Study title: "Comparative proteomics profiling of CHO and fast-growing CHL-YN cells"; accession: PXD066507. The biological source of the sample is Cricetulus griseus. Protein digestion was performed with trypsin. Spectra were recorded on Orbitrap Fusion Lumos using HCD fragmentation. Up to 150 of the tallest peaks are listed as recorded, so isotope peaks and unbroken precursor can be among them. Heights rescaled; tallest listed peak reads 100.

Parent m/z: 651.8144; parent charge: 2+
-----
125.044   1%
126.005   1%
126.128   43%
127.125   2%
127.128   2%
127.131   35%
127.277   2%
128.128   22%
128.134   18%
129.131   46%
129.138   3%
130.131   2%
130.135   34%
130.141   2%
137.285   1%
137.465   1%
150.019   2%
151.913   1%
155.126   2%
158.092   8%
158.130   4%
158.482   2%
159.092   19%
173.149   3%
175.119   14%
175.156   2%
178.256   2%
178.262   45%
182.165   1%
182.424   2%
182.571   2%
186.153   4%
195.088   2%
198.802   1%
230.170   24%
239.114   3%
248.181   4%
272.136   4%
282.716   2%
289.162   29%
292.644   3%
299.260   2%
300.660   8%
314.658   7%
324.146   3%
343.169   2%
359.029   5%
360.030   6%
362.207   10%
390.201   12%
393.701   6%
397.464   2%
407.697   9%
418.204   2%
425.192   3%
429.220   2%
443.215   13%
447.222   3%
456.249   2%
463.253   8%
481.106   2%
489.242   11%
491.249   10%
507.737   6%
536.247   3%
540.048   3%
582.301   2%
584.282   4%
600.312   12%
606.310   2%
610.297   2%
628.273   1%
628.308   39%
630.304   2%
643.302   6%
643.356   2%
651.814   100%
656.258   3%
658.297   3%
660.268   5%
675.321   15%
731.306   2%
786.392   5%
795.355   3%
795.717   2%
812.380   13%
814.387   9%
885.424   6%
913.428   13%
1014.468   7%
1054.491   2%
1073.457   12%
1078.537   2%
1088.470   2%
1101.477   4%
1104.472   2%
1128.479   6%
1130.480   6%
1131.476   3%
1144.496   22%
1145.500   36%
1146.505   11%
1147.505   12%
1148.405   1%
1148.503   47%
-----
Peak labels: 126.128: reporter ion, 127.125: reporter ion, 127.128: reporter ion, 127.131: reporter ion, 128.128: reporter ion, 128.134: reporter ion, 129.131: reporter ion, 129.138: reporter ion, 130.131: reporter ion, 130.135: reporter ion, 130.141: reporter ion, 158.092: y1-NH3, 159.092: immonium W, 175.119: y1, 230.170: intact tag, 239.114: internal-TH, 272.136: y3-NH3, 289.162: y3, 324.146: internal-HW, 362.207: a1, 390.201: b1, 407.697: b4^2, 418.204: y4, 425.192: internal-THW, 443.215: b5^2, 463.253: a2, 489.242: y5, 491.249: b2, 507.737: b6^2, 536.247: b7^2, 600.312: a3, 610.297: b3-H2O, 628.308: b3, 643.302: p-NH3^2, 651.814: p^2, 658.297: y6-NH3, 675.321: y6, 786.392: a4, 795.355: y7-NH3, 812.380: y7, 814.387: b4, 885.424: b5, 913.428: y8, 1014.468: b6
Peptide call: [TMT6plex]-C[Carbamidomethyl]THWAEGGR
Conf.: confident, 99%
Other possibilities: none close
PTMs: a TMT 6/10/11-plex tag on the N-terminus and carbamidomethylation on C1
Mass error: +0.3 ppm
Matched intensity: 65%
Bonds covered: 8 of 8
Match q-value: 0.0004
Residues the ladder does not order: none